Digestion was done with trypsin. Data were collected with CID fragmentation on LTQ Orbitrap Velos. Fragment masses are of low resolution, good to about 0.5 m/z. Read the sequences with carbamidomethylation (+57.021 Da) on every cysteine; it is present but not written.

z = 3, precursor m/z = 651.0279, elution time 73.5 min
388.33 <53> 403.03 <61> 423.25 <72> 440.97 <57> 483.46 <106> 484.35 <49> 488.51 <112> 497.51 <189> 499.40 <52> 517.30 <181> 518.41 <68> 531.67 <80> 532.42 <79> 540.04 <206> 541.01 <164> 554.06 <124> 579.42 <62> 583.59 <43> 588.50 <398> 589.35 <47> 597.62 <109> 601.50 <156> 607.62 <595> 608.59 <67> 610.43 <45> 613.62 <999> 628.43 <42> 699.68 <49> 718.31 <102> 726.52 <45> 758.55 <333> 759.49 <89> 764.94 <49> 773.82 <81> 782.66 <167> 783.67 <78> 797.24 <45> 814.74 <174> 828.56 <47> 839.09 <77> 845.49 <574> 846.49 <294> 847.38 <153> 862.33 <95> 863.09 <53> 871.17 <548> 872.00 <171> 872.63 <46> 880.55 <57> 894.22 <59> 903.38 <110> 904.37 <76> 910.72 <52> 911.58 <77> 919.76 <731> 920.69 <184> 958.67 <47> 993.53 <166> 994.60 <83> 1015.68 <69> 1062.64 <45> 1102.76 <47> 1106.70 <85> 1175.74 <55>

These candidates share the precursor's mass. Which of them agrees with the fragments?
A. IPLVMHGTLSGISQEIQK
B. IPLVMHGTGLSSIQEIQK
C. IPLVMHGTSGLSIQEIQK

C fits best. Matched b and y ions per candidate: 17 for A, 18 for B and 22 for C.

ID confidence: secure, 99%
Fragment matches:
y3 388.33
b10-H2O++ 488.51
b10++ 497.51
y4 517.30
y4 13C 518.41
b11++ 554.06
b12-H2O++ 588.50
b12++ 597.62
y17+++ 613.62
y5-NH3 628.43
b14++ 718.31
y6 758.55
y6 13C 759.49
y14++ 764.94
b15++ 782.66
y15++ 814.74
b16++ 839.09
y7 845.49
y7 13C 846.49
y16++ 871.17
b17++ 903.38
y17++ 919.76
y8 958.67
b10 993.53
b10 13C 994.60
y9 1015.68
y10 1102.76
b11 1106.70